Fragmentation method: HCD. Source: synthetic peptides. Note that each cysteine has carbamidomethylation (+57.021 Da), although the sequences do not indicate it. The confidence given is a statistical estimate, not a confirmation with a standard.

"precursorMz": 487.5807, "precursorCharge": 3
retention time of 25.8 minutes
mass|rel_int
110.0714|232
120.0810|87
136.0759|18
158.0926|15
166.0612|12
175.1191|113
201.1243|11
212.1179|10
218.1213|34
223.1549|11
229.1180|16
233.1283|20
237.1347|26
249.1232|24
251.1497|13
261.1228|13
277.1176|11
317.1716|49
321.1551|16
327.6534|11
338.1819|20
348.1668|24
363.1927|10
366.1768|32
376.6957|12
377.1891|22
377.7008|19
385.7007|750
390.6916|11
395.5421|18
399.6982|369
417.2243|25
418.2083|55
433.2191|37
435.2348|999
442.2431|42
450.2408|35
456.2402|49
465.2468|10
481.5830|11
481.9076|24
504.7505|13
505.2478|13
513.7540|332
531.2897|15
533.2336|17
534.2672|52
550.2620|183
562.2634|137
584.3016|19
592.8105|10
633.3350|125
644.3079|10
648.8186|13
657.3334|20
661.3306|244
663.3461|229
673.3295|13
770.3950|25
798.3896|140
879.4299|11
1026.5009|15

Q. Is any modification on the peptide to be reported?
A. None to report.

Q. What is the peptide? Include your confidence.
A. FEREVHLDPYR (very strong, 99%)

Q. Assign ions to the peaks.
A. immonium H = 110.07 | immonium F = 120.08 | immonium Y = 136.08 | y1-NH3 = 158.09 | y1 = 175.12 | int(EV-CO) = 201.12 | y3 2+ = 218.12 | int(HL-CO) = 223.15 | int(EV) = 229.12 | int(PY-CO) = 233.13 | int(VH) = 237.13 | a2 = 249.12 | int(HL) = 251.15 | int(PY) = 261.12 | b2 = 277.12 | y2-NH3 = 321.16 | y2 = 338.18 | int(EVH-H2O) = 348.17 | int(EVH) = 366.18 | b6-H2O 2+ = 390.69 | y9 3+ = 395.54 | b6 2+ = 399.70 | y3-H2O = 417.22 | y3-NH3 = 418.21 | b3 = 433.22 | y3 = 435.23 | y7 2+ = 450.24 | b7 2+ = 456.24 | int(VHLD) = 465.25 | parent-NH3 3+ = 481.91 | b8-H2O 2+ = 504.75 | b8-H2O 2+ M+1 = 505.25 | b8 2+ = 513.75 | y4-NH3 = 533.23 | a4 = 534.27 | y4 = 550.26 | b4 = 562.26 | y9-NH3 2+ = 584.30 | y9 2+ = 592.81 | a5 = 633.34 | b5-NH3 = 644.31 | y10-NH3 2+ = 648.82 | y10 2+ = 657.33 | b5 = 661.33 | y5 = 663.35 | a6 = 770.40 | b6 = 798.39 | b8 = 1026.50